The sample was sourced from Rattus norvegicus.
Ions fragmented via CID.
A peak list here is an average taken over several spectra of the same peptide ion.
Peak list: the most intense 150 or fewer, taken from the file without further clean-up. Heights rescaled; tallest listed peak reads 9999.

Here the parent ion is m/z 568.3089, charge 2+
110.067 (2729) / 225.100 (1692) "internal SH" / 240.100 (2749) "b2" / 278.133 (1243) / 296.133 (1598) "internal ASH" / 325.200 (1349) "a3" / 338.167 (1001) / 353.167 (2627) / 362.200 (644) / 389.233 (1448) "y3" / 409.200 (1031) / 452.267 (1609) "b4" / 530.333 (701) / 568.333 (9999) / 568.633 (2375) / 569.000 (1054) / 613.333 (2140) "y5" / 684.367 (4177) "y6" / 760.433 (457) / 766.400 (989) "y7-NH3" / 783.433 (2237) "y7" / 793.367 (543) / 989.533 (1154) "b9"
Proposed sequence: Q[Gln->pyro-Glu]QLVASHLEK, secure
Mods: cyclisation to pyroglutamate on Q1 | Share of listed intensity explained: 46% | Cleavages seen: 6 of 9 | From protein: Dynactin subunit 2 (Dctn2, Q6AYH5) | Species: Rattus norvegicus | Order not shown by the fragments: Q1-Q2, S6-H7, L8-E9